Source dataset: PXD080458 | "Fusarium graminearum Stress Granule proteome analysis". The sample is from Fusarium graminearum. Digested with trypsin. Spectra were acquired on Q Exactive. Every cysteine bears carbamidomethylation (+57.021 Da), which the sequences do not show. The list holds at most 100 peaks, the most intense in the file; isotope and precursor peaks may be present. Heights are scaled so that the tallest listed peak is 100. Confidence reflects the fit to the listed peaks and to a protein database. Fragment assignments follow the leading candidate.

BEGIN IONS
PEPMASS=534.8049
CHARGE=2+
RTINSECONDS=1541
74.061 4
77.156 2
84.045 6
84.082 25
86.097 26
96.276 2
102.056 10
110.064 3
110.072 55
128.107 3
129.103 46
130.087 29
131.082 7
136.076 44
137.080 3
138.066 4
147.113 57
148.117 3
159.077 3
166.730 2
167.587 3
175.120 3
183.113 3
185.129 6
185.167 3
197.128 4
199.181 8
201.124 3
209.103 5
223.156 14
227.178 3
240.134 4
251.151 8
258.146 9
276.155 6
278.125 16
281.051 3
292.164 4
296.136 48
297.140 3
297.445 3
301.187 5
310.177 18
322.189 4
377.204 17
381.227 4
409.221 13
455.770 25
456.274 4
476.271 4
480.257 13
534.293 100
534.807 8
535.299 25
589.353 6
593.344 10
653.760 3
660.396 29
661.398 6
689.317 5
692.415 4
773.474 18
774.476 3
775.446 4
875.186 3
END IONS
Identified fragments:
y1+ +K 147.113
y2+ +E 276.155
y3+ +T 377.204
y4+ +V 476.271
y5+ +L 589.353
y6+ +A 660.396
y7+ +I 773.474
y8++ +H 455.770
b2+ +SA 159.077
b3+ +H 296.136
b4+ +I 409.221
b5+ +A 480.257
b6+ +L 593.344
b7+ +V 692.415
y1-H2O+ 129.103
y1-NH3+ 130.087
y2-H2O+ 258.146
y6-NH3++ 322.189
b3-H2O+ 278.125
b8-H2O+ 775.446
a2+ 131.082
a4+ 381.227
precursor++ 534.807
VT-H2O internal 183.113
IA internal 185.129
VT internal 201.124
AH internal 209.103
HI-CO internal 223.156
HI internal 251.151
Imm-T 74.061
Imm-E-H2O 84.045
Imm-K-NH3 84.082
Imm-L/I 86.097
Imm-E 102.056
Imm-H 110.072
y1+ 13C 148.117
b3+ 13C 297.140
y8++ 13C 456.274
y6+ 13C 661.398
y7+ 13C 774.476
Peptide call: SAHIALVTEK
Confidence: 99%
Modified residues: none | Molecular formula: C47H81N13O15 | Calculated monoisotopic mass: 1067.5975 Da | Backbone bonds with an ion: 8 of 9 | Stretches of unproven order: S1-A2